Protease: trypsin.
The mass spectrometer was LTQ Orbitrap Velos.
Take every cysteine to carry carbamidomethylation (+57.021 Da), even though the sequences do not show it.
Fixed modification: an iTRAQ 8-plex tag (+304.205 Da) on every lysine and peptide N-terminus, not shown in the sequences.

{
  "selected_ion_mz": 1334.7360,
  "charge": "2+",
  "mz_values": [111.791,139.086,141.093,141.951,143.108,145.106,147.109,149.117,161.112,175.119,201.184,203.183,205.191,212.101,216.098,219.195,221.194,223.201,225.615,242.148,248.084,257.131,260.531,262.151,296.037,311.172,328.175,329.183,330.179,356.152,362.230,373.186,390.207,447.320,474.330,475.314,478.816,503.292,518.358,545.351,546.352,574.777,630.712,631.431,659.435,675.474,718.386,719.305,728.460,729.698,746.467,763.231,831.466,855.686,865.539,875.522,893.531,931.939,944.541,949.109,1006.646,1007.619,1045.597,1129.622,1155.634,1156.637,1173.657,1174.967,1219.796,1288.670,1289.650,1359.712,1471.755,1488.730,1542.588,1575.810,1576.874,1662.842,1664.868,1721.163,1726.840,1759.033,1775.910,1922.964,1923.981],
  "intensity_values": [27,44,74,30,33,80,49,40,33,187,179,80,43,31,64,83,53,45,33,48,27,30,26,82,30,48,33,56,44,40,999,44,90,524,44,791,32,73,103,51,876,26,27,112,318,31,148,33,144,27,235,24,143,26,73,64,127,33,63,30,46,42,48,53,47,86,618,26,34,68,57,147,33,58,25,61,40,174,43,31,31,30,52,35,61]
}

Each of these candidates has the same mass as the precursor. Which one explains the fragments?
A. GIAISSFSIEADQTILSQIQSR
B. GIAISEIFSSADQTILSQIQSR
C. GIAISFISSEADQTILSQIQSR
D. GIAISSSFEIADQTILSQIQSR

C: GIAISFISSEADQTILSQIQSR. A count of matched b and y ions gives 17 for A, 18 for B, 21 for C and 17 for D.

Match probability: 99%
Peak identities: 175.119 y1; 216.098 internal SQ; 242.148 internal QI; 262.151 y2; 362.230 b1; 373.186 y3-17; 390.207 y3; 447.320 a2; 475.314 b2; 503.292 y4; 518.358 a3; 546.352 b3; 659.435 b4; 718.386 y6; 728.460 b5-18; 746.467 b5; 831.466 y7; 865.539 a6; 875.522 b6-18; 893.531 b6; 944.541 y8; 1045.597 y9; 1155.634 y10-18; 1156.637 y10-17; 1173.657 y10; 1288.670 y11; 1359.712 y12; 1471.755 y13-17; 1488.730 y13; 1575.810 y14; 1662.842 y15; 1775.910 y16; 1922.964 y17; 1923.981 y17 iso1